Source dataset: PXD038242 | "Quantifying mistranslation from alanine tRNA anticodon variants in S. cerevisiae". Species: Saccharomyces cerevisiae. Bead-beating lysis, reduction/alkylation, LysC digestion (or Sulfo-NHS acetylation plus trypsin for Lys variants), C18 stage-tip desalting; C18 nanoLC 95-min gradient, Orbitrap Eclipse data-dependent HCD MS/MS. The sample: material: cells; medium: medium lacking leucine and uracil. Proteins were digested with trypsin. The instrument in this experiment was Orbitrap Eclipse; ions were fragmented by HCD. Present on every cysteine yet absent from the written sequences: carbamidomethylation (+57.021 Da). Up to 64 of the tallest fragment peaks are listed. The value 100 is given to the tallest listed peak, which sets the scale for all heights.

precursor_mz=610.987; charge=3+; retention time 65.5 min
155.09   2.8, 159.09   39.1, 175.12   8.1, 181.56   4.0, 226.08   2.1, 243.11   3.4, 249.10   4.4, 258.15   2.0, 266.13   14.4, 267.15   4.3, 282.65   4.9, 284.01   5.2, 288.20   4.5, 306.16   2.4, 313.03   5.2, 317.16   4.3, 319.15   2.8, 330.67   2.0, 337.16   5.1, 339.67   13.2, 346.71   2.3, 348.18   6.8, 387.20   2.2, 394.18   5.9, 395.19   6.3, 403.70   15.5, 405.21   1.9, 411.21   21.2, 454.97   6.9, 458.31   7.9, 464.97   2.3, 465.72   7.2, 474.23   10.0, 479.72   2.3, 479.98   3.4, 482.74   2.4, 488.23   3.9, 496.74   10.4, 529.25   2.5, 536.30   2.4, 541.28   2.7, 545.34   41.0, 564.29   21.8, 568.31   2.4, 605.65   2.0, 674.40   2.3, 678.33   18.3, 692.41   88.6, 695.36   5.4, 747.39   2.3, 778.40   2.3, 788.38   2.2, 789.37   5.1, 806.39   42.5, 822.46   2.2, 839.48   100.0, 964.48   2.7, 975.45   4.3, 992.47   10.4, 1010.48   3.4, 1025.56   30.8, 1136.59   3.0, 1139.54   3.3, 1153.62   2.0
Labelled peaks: 159.09 -> Imm-W; 175.12 -> y1; 243.11 -> int. NQ; 249.10 -> b2-NH3; 258.15 -> int. SK(ac); 266.13 -> b2; 282.65 -> b5++; 288.20 -> y2; 319.15 -> b3-H2O; 330.67 -> b6-H2O++; 337.16 -> b3; 339.67 -> b6++; 346.71 -> y5++; 387.20 -> int. FSK(ac)-H2O; 394.18 -> b4; 395.19 -> b7-NH3++; 403.70 -> b7++; 405.21 -> int. FSK(ac); 458.31 -> y3; 488.23 -> b8-NH3++; 496.74 -> b8++; 536.30 -> a5; 545.34 -> y4; 564.29 -> b5; 568.31 -> y8-H2O++; 674.40 -> y5-H2O; 678.33 -> b6; 692.41 -> y5; 778.40 -> a7; 788.38 -> b7-H2O; 789.37 -> b7-NH3; 806.39 -> b7; 822.46 -> y6-NH3; 839.48 -> y6; 964.48 -> a8; 975.45 -> b8-NH3; 992.47 -> b8; 1025.56 -> y7; 1136.59 -> y8-NH3; 1139.54 -> b9; 1153.62 -> y8
Proposed peptides:
1. HQAGK(ac)NQWFFSK(ac)LR (90%)
Chemical formula: C85H123N25O21 | Bond coverage: 12 of 13 | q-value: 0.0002 | Stretches of unproven order: H1-Q2